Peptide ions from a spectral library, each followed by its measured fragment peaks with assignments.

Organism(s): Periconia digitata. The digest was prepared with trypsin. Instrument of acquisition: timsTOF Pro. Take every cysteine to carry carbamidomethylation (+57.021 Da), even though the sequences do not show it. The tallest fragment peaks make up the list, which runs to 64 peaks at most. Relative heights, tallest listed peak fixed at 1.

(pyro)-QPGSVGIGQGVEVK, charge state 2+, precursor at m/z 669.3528
<pre>
pk 242.190 0.040
pk 282.146 0.038
pk 300.151 0.042
pk 309.541 0.034
pk 325.146 0.038
pk 327.175 0.070
pk 352.167 0.039
pk 385.252 0.055
pk 394.121 0.048
pk 395.234 0.080
pk 406.208 0.148
pk 413.237 0.030
pk 434.197 0.244 [b5-H2O]
pk 455.256 0.034
pk 463.768 0.061
pk 474.278 0.075
pk 485.284 0.035
pk 509.239 0.130 [b6]
pk 519.754 0.076
pk 523.306 0.035
pk 525.300 0.030
pk 531.309 0.042 [y5]
pk 566.237 0.038
pk 571.290 0.057
pk 593.225 0.043
pk 595.190 0.062
pk 597.181 0.051
pk 610.346 0.052
pk 614.789 0.030
pk 617.328 0.073
pk 619.357 0.155
pk 624.296 0.049
pk 643.345 0.043
pk 659.366 0.029 [y6]
pk 660.342 0.065 [prec-H2O^2+]
pk 663.274 0.041
pk 679.337 0.039 [b8]
pk 686.023 0.043
pk 703.396 0.042
pk 705.282 0.081
pk 716.387 0.533 [y7]
pk 722.300 0.039
pk 829.460 0.049 [y8]
pk 830.468 0.098
pk 839.356 0.029
pk 864.409 0.029 [b10]
pk 868.482 0.066 [y9-H2O]
pk 886.493 0.263 [y9]
pk 887.033 0.050
pk 887.500 0.484
pk 926.523 0.607
pk 928.541 0.052
pk 985.572 0.137 [y10]
pk 987.564 0.048
pk 1007.423 0.044
pk 1039.600 0.042
pk 1041.483 0.041
pk 1095.452 0.030
pk 1122.486 0.055
pk 1129.622 0.039 [y12]
pk 1140.663 0.031
pk 1180.620 0.082
pk 1320.652 0.155
pk 1338.754 1.000
</pre>
Match confidence: 99%